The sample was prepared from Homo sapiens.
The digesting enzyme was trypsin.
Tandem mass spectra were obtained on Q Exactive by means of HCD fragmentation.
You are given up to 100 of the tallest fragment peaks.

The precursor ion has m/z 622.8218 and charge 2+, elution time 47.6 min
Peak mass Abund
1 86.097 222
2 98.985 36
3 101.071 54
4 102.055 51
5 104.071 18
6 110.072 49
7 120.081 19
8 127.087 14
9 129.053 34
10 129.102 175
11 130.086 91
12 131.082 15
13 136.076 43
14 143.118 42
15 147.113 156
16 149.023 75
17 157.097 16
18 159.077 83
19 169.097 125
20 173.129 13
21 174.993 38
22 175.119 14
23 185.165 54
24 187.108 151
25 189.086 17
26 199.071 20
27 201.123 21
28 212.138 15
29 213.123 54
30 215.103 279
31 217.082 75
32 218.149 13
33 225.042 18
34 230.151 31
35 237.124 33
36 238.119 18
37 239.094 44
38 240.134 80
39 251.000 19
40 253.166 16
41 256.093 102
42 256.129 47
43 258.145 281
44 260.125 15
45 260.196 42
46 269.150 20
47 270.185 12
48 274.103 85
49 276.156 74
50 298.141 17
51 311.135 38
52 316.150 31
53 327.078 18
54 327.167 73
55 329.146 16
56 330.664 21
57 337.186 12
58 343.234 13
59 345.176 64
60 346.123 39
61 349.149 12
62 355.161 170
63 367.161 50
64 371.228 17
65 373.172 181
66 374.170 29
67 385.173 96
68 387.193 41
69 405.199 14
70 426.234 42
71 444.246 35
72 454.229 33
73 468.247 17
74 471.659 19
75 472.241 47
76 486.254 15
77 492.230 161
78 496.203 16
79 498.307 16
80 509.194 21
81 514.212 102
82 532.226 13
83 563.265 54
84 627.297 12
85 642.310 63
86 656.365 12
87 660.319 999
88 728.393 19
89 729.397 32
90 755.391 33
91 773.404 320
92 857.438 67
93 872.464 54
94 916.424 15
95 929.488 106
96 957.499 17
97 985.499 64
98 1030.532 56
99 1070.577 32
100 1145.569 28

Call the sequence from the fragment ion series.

Precursor neutral mass is 1243.629 Da (m/z 622.8218, charge state 2+).

y ladder as read from the C-terminus, with water plus a proton (19.018) as the base:
y1 147.113: +128.095 = K
y2 276.156: +129.043 = E
y3 405.199: +129.043 = E
y4 492.230: +87.031 = S
y5 563.265: +71.035 = A
y6 660.319: +97.054 = P
y7 773.404: +113.085 = L/I
y ion 929.488: +156.084 = a mass that would fit R, or G + V
y ion 1030.532: +101.044 = T
y ion 1145.569: +115.037 = D
Last y ion to whole peptide (MH+): 99.07 = V

In the b series, reading runs from the N-terminus and begins at a proton (1.007):
b2 215.103: +214.096 = a mass that would fit D + V
b3 316.150: +101.047 = T
b4 373.172: +57.022 = G
b5 472.241: +99.069 = V

The matching peptide is VDTGVIPASEEK; 1243.630 Da is its calculated mass. These steps cannot tell L from I.

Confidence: 0.99
Fragment assignments:
Imm-L/I: 86.097
Imm-E: 102.055
y1-H2O+: 129.102
y1-NH3+: 130.086
internal-TG-CO: 131.082
y1+: 147.113
internal-GV: 157.097
internal-TG: 159.077
internal-PA: 169.097
a2+: 187.108
internal-DT-CO: 189.086
internal-DT-H2O: 199.071
b2+: 215.103
internal-DT: 217.082
internal-PAS-H2O: 238.119
internal-DTG-H2O: 256.093
internal-PAS: 256.129
y2-H2O+: 258.145
internal-DTG: 274.103
y2+: 276.156
b3-H2O+: 298.141
b3+: 316.150
y6++: 330.664
a4+: 345.176
internal-SEE: 346.123
b4-H2O+: 355.161
internal-TGVI: 371.228
b4+: 373.172
internal-PASE: 385.173
y3+: 405.199
a5+: 444.246
b5-H2O+: 454.229
b5+: 472.241
y4+: 492.230
internal-PASEE: 514.212
y5+: 563.265
y6-H2O+: 642.310
y6+: 660.319
y7-H2O+: 755.391
y7+: 773.404
y9+: 929.488
y10+: 1030.532
y11+: 1145.569